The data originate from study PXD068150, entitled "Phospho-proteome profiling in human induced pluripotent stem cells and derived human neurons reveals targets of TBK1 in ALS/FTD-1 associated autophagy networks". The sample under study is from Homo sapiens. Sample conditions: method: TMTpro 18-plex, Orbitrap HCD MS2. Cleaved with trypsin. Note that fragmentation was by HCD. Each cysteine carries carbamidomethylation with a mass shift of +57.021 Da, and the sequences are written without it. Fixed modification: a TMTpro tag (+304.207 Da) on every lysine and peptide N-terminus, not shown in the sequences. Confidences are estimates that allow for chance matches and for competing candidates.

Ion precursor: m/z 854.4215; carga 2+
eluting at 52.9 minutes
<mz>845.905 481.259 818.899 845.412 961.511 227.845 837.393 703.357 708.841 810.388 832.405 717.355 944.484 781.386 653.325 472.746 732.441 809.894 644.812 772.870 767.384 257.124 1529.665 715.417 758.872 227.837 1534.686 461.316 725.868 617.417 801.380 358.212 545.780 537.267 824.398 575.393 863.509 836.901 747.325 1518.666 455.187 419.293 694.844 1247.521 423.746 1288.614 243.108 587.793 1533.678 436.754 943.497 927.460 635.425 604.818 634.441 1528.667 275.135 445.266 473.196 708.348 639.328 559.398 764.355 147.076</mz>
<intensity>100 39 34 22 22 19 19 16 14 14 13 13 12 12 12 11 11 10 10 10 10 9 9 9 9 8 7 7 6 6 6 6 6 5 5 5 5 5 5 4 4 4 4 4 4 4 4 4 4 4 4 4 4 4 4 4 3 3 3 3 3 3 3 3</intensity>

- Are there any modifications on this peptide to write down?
  No modifications to list.

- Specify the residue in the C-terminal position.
  Alanine [A].

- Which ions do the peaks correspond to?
  prec-NH3^2 at 845.91, prec-H2O^2 at 845.41, b5 at 961.51, b9-NH3^2 at 708.84, b9^2 at 717.36, b5-NH3 at 944.48, b10^2 at 781.39, b8^2 at 653.33, b3 at 732.44, b11^2 at 809.89, b8-NH3^2 at 644.81, b10-NH3^2 at 772.87, y3-H2O at 257.12, b3-NH3 at 715.42, b1 at 461.32, b2 at 617.42, b11-NH3^2 at 801.38, b6^2 at 545.78, b6-NH3^2 at 537.27, y7 at 747.33, y11 at 1247.52, b8-NH3 at 1288.61, internal-NQ at 243.11, b7-NH3^2 at 587.79, b5-H2O at 943.50, y3 at 275.14, internal-ETNQ at 473.20, b9-H2O^2 at 708.35, y2 at 147.08

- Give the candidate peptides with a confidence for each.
  RRDNDETNQQGA 0.99

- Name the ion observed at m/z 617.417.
  m/z 617.417 is assigned as b2, that is, the first 2 residues (RR), charge 1+.